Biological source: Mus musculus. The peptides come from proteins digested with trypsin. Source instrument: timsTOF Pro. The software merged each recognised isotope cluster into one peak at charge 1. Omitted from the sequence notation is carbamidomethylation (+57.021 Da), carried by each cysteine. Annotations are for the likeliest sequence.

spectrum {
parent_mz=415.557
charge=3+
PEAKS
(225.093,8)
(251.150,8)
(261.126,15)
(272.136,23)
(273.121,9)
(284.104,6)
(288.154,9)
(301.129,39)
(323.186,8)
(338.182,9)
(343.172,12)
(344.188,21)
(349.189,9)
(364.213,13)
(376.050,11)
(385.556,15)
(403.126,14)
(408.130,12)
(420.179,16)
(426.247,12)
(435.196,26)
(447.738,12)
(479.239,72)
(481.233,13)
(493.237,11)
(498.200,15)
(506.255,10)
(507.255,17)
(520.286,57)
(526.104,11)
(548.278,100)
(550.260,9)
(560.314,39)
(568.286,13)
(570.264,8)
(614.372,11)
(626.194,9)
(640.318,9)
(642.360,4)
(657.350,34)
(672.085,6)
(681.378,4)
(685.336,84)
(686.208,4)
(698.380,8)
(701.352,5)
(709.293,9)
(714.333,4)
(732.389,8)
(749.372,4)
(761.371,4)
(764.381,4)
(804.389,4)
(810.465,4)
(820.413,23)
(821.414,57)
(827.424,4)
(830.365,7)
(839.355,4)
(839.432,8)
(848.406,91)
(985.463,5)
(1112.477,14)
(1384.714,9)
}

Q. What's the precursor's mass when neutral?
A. The neutral mass is 1243.649 Da, from (m/z − 1.00728) × 3.

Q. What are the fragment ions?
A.
560.314	y4
349.189	y5^2+ +H
810.465	y6 +L
272.136	b2 +RD
435.196	b3 +Y
548.278	b4 +L
685.336	b5 +H
343.172	b5^2+
848.406	b6 +Y
985.463	b7 +H
493.237	b7^2+
520.286	a4

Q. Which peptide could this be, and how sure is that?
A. RDYLHYHIK
Estimated confidence: 99%

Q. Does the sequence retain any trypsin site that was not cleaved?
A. 1, located after R1.

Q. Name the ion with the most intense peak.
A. The ion b4 accounts for m/z 548.278: the first 4 residues (RDYL), charge 1+.

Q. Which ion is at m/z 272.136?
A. m/z 272.136 is assigned as b2, that is, the first 2 residues (RD), charge 1+.